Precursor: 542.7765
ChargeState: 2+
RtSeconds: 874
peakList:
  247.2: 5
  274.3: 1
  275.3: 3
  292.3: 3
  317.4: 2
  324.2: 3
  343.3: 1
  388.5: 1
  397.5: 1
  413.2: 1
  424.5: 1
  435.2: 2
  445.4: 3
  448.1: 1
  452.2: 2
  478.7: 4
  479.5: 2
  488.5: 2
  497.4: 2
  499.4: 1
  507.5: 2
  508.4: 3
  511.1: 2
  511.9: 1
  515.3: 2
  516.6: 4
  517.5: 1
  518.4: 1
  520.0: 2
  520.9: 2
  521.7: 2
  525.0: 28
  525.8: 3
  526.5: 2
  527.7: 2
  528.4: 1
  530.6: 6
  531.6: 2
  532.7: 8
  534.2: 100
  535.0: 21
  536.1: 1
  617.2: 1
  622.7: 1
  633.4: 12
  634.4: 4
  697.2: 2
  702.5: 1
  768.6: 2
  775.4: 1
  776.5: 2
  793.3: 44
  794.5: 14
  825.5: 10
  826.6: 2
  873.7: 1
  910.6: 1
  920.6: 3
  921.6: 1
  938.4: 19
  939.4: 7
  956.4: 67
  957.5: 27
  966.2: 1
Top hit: KYC[Carbamidomethyl]TSGAGIK
Confidence: very strong
Mods: carbamidomethylation on C3; Chemical formula: C46H77N13O15S; Calculated monoisotopic mass: 1083.5383 Da; Intensity explained: 70%; Cleavages seen: 7 of 9; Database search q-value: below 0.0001; Residues whose order the peaks leave open: G6-G8
Annotation: b2-NH3 = 275.3; b2 = 292.3; b3-NH3 = 435.2; y5 = 445.4; y9++ = 478.7; y6 = 532.7; precursor-H2O++ = 534.2; y7 = 633.4; y7 13C = 634.4; y8 = 793.3; y8 13C = 794.5; b8 = 825.5; b8 13C = 826.6; b9-H2O = 920.6; b9-H2O 13C = 921.6; b9 = 938.4; y9 = 956.4; y9 13C = 957.5

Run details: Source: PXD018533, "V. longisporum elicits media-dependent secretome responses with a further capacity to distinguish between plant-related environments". Taxonomy: Verticillium longisporum. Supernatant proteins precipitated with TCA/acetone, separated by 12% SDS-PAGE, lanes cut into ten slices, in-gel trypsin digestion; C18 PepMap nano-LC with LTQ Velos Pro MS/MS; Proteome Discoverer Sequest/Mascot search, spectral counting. The protein sample was treated with trypsin for digestion. The fragmentation method was CID, and the measurements were made on LTQ Orbitrap Velos. Fragments were measured at unit resolution, so match them within 0.5 m/z.